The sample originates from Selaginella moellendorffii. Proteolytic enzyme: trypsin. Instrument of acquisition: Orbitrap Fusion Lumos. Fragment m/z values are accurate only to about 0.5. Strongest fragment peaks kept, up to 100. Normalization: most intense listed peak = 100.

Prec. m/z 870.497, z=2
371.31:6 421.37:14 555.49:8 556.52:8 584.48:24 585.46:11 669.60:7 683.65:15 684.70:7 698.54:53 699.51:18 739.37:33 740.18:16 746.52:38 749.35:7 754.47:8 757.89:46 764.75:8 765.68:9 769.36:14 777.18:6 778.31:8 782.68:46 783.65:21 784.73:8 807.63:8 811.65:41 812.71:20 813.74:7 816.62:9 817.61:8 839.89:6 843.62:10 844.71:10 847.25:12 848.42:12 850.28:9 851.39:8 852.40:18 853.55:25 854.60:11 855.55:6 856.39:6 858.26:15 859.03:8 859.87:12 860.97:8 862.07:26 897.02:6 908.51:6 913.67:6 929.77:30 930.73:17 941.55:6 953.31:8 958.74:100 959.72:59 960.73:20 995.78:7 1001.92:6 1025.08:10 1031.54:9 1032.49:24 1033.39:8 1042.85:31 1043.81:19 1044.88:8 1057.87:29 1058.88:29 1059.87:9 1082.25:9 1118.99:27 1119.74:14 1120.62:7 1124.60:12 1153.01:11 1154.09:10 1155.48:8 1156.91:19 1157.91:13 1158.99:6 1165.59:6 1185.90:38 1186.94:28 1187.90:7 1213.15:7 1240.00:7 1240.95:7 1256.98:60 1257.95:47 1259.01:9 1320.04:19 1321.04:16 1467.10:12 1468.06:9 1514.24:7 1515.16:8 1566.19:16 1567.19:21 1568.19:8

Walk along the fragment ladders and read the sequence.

In neutral form, the 2+ precursor at m/z 870.497 has a mass of 1738.979 Da.

Start at 19.018 (water plus a proton) and follow the y series from the C-terminus:
y? 421.37: +402.35 = a gap, not read here
y? 584.48: +163.11 = Y
y? 698.54: +114.06 = N
y? 811.65: +113.11 = L/I
y? 958.74: +147.09 = F
y? 1057.87: +99.13 = V
y? 1185.90: +128.03 = K/Q
y? 1256.98: +71.08 = A
What remains between the final y ion and the whole peptide (MH+)? 483.01 = a gap, not read here

Series: b; read from: N-terminus; start: a proton (1.007):
b? 555.49: +554.48 = a gap, not read here
b? 683.65: +128.16 = K/Q
b? 782.68: +99.03 = V
b? 929.77: +147.09 = F
b? 1042.85: +113.08 = L/I
b? 1156.91: +114.06 = N
b? 1320.04: +163.13 = Y
b? 1467.10: +147.06 = F
b? 1566.19: +99.09 = V
The last b ion falls 155.79 short of MH+ minus water, which corresponds to R

Combined: (483.01 Da)A(K/Q)VFLNYFVR. These steps give only the mass of each gap. I and L are not distinguished.

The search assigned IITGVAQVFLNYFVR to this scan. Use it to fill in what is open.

The gap of 483.01 is IITGV, calculated 483.306.
The peptide's calculated mass is 1738.977 Da.

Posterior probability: 99%
Explained peaks: {"y3": 421.37, "b6": 555.49, "y4": 584.48, "y4 M+1": 585.46, "b7": 683.65, "b7 M+1": 684.70, "y5": 698.54, "y5 M+1": 699.51, "y13²⁺": 757.89, "b8-H2O": 764.75, "b8-NH3": 765.68, "b8": 782.68, "b8 M+1": 783.65, "y6": 811.65, "y6 M+1": 812.71, "b9": 929.77, "b9 M+1": 930.73, "y7": 958.74, "y7 M+1": 959.72, "b10": 1042.85, "b10 M+1": 1043.81, "y8": 1057.87, "b11": 1156.91, "b11 M+1": 1157.91, "y9": 1185.90, "y9 M+1": 1186.94, "y10": 1256.98, "y10 M+1": 1257.95, "b12": 1320.04, "b12 M+1": 1321.04, "b13": 1467.10, "b13 M+1": 1468.06, "b14": 1566.19}